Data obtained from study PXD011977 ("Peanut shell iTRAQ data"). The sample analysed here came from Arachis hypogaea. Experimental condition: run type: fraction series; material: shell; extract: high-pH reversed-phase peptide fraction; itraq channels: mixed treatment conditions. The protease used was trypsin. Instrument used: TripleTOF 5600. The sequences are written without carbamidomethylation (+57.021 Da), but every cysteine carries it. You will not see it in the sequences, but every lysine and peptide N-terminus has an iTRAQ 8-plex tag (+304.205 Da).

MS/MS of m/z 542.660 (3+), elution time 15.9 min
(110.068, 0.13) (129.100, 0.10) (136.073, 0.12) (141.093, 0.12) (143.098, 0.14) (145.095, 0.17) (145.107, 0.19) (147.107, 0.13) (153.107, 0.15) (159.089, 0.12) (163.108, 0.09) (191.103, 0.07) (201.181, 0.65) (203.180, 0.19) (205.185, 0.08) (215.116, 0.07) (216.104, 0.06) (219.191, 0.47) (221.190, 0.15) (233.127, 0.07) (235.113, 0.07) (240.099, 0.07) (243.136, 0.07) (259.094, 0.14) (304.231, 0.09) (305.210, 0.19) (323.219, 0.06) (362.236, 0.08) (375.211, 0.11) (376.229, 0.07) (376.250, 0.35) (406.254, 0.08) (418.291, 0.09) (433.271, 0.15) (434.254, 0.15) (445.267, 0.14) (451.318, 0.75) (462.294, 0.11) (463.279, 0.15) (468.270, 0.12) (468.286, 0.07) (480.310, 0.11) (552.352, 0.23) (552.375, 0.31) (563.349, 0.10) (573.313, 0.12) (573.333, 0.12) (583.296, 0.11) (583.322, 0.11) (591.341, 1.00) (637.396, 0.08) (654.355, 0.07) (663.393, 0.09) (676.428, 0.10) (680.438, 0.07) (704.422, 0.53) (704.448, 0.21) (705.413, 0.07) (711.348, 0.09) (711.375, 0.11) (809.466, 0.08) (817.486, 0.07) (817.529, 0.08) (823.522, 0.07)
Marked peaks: y1 +K 451.318; y2 +T 552.375; y4 +EQ 809.466; b1 +A 376.250; b2 +S 463.279; b3 +Q 591.341; b4 +L 704.422; y3-NH3 663.393; b2-H2O 445.267; b3-H2O 573.333; a3 563.349; a4 676.428; whole tag 305.210
Proposed peptide: ASQLLEQTK
Posterior probability: 0.99
PTMs: only the fixed ones
Intensity explained: 38%
Bond coverage: 7 of 8
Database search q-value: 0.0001
Order not shown by the fragments: E6-Q7